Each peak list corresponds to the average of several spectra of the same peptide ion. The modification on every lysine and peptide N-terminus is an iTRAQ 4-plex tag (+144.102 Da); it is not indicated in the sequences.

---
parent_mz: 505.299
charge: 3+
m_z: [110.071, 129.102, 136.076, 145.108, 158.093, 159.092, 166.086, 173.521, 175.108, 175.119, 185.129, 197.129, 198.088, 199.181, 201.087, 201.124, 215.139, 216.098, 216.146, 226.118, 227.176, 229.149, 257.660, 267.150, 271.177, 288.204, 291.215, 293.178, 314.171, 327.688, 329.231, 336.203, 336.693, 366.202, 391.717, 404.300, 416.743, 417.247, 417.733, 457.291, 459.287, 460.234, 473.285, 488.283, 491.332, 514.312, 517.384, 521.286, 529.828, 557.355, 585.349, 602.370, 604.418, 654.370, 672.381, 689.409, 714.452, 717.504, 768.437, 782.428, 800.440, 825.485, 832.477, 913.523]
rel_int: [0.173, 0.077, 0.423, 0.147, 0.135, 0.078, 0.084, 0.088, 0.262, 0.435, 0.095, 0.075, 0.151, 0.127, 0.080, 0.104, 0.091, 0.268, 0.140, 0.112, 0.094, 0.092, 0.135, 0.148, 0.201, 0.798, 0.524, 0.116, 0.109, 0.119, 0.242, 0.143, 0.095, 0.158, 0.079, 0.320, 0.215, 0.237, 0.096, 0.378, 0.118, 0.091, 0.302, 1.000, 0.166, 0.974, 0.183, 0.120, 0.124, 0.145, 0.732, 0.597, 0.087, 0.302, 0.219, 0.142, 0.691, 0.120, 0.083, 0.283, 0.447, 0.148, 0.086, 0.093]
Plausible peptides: {"ALQGASQIIAEIR": "99%"}
Formula: C63[13C]3H116N19[15N]O20
Calculated mass: 1512.8746 Da
Assignments:
y1 175.119
y2 288.204
y3 417.247
y4 488.283
y6 714.452
b1 216.146
b2 329.231
b3 457.291
b4 514.312
b5 585.349
b6 672.381
b7 800.440
b8 913.523
y1-NH3 158.093
y2-NH3 271.177
y7-NH3 825.485
b6-H2O 654.370
b7-H2O 782.428
a5 557.355
IA internal 185.129
SQ-H2O internal 198.088
II-CO internal 199.181
AE internal 201.087
SQ internal 216.098
II internal 227.176
IAE internal 314.171
tag ion 145.108

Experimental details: Sample source (organism): Plasmodium falciparum. Fragmentation type: HCD.